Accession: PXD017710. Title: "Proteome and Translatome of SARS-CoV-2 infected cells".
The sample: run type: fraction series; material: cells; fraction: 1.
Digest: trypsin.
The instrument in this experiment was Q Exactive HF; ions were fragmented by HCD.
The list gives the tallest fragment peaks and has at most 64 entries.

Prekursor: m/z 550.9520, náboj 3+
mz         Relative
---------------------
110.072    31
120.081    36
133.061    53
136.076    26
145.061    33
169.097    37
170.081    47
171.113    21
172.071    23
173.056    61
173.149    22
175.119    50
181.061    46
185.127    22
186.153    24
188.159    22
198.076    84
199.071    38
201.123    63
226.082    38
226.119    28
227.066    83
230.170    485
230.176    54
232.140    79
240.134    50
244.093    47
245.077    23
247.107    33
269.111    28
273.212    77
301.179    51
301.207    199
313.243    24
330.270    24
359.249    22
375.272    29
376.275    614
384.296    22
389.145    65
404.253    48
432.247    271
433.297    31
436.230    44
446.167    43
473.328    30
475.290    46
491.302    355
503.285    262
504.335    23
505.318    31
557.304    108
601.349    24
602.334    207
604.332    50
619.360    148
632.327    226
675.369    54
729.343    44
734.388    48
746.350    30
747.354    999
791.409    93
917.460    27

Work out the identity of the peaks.
145.061 -> internal-GD-CO, 171.113 -> internal-LG, 173.056 -> internal-GD, 227.066 -> internal-ED-H2O, 230.170 -> tag ion, 244.093 -> internal-DQ, 245.077 -> internal-ED, 273.212 -> a1, 301.179 -> y3-H2O(2+), 301.207 -> b1, 359.249 -> y1-NH3, 376.275 -> y1, 404.253 -> a2, 432.247 -> b2, 475.290 -> a3, 491.302 -> y2, 503.285 -> b3, 601.349 -> y3-H2O, 602.334 -> y3-NH3, 604.332 -> a4, 619.360 -> y3, 632.327 -> b4, 729.343 -> b5-H2O, 734.388 -> y4, 747.354 -> b5, 791.409 -> y5, 917.460 -> b7

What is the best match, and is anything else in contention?
1. (tmt)-AMAEDLGDQDK(tmt) [secure, 99%]

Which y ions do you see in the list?
y1, y2, y3, y4 and y5.